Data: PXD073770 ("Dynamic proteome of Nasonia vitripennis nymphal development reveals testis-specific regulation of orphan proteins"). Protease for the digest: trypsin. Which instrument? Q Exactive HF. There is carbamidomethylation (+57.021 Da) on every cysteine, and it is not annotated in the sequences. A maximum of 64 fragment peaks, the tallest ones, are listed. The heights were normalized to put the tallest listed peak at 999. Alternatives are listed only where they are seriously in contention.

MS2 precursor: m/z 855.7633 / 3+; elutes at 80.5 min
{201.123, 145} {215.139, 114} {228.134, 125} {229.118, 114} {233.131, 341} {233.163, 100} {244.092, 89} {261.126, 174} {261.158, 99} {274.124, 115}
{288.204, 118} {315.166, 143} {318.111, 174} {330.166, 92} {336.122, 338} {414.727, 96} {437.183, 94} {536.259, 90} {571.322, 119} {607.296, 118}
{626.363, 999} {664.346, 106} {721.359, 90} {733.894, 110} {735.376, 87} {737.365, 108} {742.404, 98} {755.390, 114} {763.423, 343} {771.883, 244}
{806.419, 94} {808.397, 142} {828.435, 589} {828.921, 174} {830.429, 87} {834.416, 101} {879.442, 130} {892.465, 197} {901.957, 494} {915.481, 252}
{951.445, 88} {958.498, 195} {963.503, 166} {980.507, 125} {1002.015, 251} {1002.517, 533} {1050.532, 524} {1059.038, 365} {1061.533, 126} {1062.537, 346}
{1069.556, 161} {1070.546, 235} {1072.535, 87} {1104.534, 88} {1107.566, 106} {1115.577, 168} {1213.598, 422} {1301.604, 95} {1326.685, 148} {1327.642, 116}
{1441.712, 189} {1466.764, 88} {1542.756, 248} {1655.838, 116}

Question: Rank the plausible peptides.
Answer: STM[Oxidation]INSLFLTDIYSAEHPGPSLR
Assignment confidence: 99%

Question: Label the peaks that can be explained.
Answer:
mz,ion
201.123,internal-SL
215.139,internal-LT
228.134,y4-NH3++
229.118,internal-DI
233.131,internal-M[Oxidation]I-CO
233.163,internal-LF-CO
261.126,internal-M[Oxidation]I
261.158,internal-LF
288.204,y2
315.166,internal-INS
318.111,b3-H2O
330.166,internal-LTD
336.122,b3
607.296,y11++
626.363,y6
721.359,y13++
763.423,y7
771.883,y14++
828.435,y15++
892.465,y8
901.957,y16++
958.498,y17++
963.503,y9
1002.015,y18++
1002.517,y18++ isotope
1050.532,y10
1059.038,y19++
1115.577,y20++
1213.598,y11
1326.685,y12
1441.712,y13
1542.756,y14
1655.838,y15

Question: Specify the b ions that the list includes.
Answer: b3.

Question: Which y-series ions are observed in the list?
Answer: y2, y6, y7, y8, y9, y10, y11, y12, y13, y14, y15, y16, y17, y18, y19 and y20.